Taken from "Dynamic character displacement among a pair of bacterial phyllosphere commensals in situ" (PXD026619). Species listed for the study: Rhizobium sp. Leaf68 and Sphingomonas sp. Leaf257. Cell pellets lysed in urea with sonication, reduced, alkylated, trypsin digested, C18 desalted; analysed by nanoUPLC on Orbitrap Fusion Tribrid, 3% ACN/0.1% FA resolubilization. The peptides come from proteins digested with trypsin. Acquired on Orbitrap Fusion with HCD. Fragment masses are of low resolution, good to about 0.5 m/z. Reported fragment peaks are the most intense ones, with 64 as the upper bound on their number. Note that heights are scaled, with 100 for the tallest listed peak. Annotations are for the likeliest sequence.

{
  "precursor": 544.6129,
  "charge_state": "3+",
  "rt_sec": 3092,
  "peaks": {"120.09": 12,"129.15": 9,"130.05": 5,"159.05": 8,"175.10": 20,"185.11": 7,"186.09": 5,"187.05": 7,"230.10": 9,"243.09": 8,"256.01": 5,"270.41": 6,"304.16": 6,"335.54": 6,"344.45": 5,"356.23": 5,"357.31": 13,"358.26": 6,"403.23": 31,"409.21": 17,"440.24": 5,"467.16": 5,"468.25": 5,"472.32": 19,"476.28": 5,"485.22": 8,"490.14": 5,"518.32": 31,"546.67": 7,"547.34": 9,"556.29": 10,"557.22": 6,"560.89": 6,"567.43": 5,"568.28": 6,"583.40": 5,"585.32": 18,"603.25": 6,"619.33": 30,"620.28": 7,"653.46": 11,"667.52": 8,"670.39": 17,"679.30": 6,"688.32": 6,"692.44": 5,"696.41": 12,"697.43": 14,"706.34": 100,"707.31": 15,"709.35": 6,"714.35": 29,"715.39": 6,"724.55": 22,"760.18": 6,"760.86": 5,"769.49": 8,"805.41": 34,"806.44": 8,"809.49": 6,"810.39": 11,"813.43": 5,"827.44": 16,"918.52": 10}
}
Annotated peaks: y1 (175.10), b2 (230.10), y2 (304.16), y3 (403.23), b4 (472.32), y4 (518.32), b5-17 (568.28), b5 (585.32), y5 (619.33), y5 isotope (620.28), y6-18 (688.32), b6-18 (696.41), y6 (706.34), y6 isotope (707.31), b6 (714.35), b6 isotope (715.39), y7 (805.41), y7 isotope (806.44), b7-17 (810.39), b7 (827.44), y8 (918.52)
First choice: TQQNLEIVSTDVER (99%)
Modified residues: none
Elemental formula: C67H114N20O27
Precursor mass error: +0.4 ppm
Matched intensity: 56%
Backbone bonds with an ion: 11 of 13
Neutral mass: 1630.817 Da
Order not shown by the fragments: T1-Q2, Q3-N4